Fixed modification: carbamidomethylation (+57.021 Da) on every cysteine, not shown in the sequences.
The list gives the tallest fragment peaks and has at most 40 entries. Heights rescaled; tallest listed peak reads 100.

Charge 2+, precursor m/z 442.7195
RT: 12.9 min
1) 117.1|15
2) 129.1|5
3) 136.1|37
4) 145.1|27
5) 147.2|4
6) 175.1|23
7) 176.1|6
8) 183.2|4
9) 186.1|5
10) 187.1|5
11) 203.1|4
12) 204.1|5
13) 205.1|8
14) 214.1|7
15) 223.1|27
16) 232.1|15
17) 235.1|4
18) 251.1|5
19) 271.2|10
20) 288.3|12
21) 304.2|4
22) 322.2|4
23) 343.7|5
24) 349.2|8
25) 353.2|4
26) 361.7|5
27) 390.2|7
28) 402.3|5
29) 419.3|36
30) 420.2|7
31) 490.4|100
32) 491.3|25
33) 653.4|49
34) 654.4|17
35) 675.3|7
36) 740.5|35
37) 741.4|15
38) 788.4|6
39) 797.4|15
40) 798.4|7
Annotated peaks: 117.1 -> a2, 136.1 -> immonium Y, 145.1 -> b2, 175.1 -> y1, 204.1 -> a3, 214.1 -> b3-H2O, 232.1 -> b3, 271.2 -> y2-NH3, 288.3 -> y2, 402.3 -> y3-NH3, 419.3 -> y3, 420.2 -> y3 isotope, 490.4 -> y4, 491.3 -> y4 isotope, 653.4 -> y5, 654.4 -> y5 isotope, 740.5 -> y6, 741.4 -> y6 isotope, 797.4 -> y7, 798.4 -> y7 isotope
Possible peptides:
1. SGSYAMLR	very high
Modifications: none; Matched intensity: 79%; Bonds covered: 7 of 7; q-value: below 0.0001; Protein match: NAD-dependent epimerase/dehydratase (Nmar_0977, A9A3E1); Position in protein: 166-173; Organism: Nitrosopumilus maritimus; Measured neutral mass: 883.424 Da; Order not shown by the fragments: none

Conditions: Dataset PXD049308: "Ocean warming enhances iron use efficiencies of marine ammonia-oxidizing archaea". Species: Nitrosopumilus maritimus SCM1. The sample: strain: SCM1; material: whole cells; medium: trace metal clean medium with 1 mM ammonia. The enzyme used for digestion was trypsin. Instrument used: Orbitrap Fusion. Fragment masses are of low resolution, good to about 0.5 m/z.